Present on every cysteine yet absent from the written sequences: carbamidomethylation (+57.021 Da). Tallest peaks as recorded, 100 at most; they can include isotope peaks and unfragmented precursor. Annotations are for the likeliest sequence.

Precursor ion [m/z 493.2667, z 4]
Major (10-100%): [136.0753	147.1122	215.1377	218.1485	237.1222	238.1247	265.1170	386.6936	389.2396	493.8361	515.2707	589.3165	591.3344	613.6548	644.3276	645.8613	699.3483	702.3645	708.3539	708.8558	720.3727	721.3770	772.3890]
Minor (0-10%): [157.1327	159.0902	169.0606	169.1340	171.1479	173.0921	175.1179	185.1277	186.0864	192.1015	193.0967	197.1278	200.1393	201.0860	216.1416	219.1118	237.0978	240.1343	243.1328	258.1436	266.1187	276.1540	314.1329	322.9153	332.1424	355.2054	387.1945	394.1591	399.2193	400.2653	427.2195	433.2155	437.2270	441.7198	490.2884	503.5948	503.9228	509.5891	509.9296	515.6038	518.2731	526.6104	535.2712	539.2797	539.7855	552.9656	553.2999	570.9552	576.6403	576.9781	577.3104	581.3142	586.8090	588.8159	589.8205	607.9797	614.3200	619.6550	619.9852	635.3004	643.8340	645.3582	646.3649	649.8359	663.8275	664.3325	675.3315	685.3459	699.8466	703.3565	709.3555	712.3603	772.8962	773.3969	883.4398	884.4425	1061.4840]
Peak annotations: y1 +K (147.1122); y2 +A (218.1485); y3 +H (355.2054); y4 +Y (518.2731); y11++ (586.8090); y12++ +N (643.8340); y13++ +E (708.3539); y14++ +K (772.3890); y14+++ (515.2707); y15+++ +L (552.9656); y16+++ +A (576.6403); y17+++ +E (619.6550); b2 +LE (243.1328); b15+++ (539.2797); y2-H2O (200.1393); y13-H2O++ (699.3483); a2 (215.1377); internal-GGA (186.0864); imm Y (136.0753); a2 isotope (216.1416); y14+++ isotope (515.6038); y15+++ isotope (553.2999); y16+++ isotope (576.9781); y16+++ 2nd isotope (577.3104); y17+++ isotope (619.9852); y13-H2O++ isotope (699.8466); y13++ isotope (708.8558); y13++ 2nd isotope (709.3555); y14++ isotope (772.8962); y14++ 2nd isotope (773.3969)
Leading candidate: LEALKENGGARLAEYHAK (0.99)
Modified residues: none; Elemental formula: C86H140N26O27; Cleavages seen: 11 of 17; Protein: Apolipoprotein A-I (APOA1, P02647); Protein positions: 202-219; Organism: Homo sapiens; Residues the ladder does not order: G8-E14

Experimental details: Material from Homo sapiens was analysed. enzyme=trypsin. Fragmentation mode: HCD.